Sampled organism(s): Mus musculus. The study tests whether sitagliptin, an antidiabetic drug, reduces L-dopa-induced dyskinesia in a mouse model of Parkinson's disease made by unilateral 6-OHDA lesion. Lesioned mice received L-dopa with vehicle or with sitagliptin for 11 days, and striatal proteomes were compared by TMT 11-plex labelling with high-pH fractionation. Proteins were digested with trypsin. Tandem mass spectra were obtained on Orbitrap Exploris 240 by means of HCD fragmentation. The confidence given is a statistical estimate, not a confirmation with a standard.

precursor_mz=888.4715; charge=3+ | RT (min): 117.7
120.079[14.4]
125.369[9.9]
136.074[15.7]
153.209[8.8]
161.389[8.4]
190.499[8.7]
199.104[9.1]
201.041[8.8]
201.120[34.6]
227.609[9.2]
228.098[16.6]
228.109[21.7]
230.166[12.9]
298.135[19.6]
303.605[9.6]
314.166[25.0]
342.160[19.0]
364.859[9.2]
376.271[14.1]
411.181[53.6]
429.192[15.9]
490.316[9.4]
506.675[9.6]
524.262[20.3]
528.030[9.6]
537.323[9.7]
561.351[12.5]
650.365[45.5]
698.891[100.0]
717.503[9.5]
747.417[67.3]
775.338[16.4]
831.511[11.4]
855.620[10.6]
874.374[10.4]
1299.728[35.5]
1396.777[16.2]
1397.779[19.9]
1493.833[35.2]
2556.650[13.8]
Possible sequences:
1. (+42.01)-ADLSLVDALTEPPPEIEGEIK(+229.16)R (90%)
Mods: acetylation on the N-terminus and a TMT 6/10/11-plex tag on K21
Elemental formula: C115[13C]4H196N27[15N]O40
Explained intensity: 65%
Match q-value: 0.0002
Protein: Microtubule-associated protein 4 (Map4, P27546)
Protein positions: 2-23
Protein's organism: Mus musculus
Neutral mass: 2662.393 Da
Order not fixed by the main ion series: A1-L3, L5-E11, P14-E15, I16-E17, G18-R22
Matched peaks:
120.079[14.4] "unassigned"
125.369[9.9] "unassigned"
136.074[15.7] "unassigned"
153.209[8.8] "unassigned"
161.389[8.4] "unassigned"
190.499[8.7] "unassigned"
199.104[9.1] "unassigned"
201.041[8.8] "unassigned"
201.120[34.6] "internal-LS"
227.609[9.2] "unassigned"
228.098[16.6] "unassigned"
228.109[21.7] "unassigned"
230.166[12.9] "cleaved tag"
298.135[19.6] "unassigned"
303.605[9.6] "unassigned"
314.166[25.0] "a3+"
342.160[19.0] "b3+"
364.859[9.2] "unassigned"
376.271[14.1] "unassigned"
411.181[53.6] "b4-H2O+"
429.192[15.9] "b4+"
490.316[9.4] "unassigned"
506.675[9.6] "unassigned"
524.262[20.3] "b5-H2O+"
528.030[9.6] "unassigned"
537.323[9.7] "y7++"
561.351[12.5] "unassigned"
650.365[45.5] "y9++"
698.891[100.0] "y10++"
717.503[9.5] "unassigned"
747.417[67.3] "y11++"
775.338[16.4] "unassigned"
831.511[11.4] "y5+"
855.620[10.6] "unassigned"
874.374[10.4] "unassigned"
1299.728[35.5] "y9+"
1396.777[16.2] "y10+"
1397.779[19.9] "y10+ M+1"
1493.833[35.2] "y11+"
2556.650[13.8] "unassigned"